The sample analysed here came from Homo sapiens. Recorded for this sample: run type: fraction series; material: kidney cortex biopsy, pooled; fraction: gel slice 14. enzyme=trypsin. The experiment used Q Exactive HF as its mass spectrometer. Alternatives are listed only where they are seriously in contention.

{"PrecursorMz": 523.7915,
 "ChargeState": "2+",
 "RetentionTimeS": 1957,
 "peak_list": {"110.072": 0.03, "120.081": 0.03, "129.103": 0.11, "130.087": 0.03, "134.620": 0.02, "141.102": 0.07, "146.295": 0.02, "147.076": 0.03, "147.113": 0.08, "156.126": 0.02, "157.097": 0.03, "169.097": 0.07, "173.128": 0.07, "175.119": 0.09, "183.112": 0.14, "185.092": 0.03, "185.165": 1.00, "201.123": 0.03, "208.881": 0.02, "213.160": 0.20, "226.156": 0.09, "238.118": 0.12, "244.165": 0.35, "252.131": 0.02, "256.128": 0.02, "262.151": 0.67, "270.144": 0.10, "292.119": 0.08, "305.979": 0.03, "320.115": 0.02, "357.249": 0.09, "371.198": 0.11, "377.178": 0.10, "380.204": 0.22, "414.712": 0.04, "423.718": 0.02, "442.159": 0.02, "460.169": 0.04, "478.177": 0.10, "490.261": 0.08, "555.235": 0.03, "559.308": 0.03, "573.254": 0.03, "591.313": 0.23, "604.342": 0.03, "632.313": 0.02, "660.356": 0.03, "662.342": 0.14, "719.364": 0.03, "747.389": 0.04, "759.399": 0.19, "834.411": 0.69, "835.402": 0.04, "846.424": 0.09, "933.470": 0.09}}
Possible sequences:
  LVSSTSDLPK - 99%
Elemental formula: C45H79N11O17
Explained intensity: 44%
Bond coverage: 7 of 9
Protein match: Hydroxymethylglutaryl-CoA synthase, mitochondrial (HMGCS2, P54868)
Location: 438-447
Protein's organism: Homo sapiens
Measured neutral mass: 1045.568 Da
Order not shown by the fragments: L1-V2, S6-D7
Labelled peaks:
ion	m/z
y1-H2O	129.103
y1-NH3	130.087
y1	147.113
a2	185.165
b2	213.160
y2-H2O	226.156
y2	244.165
y3	357.249
y5	559.308
y6	660.356
y7	747.389
y8	834.411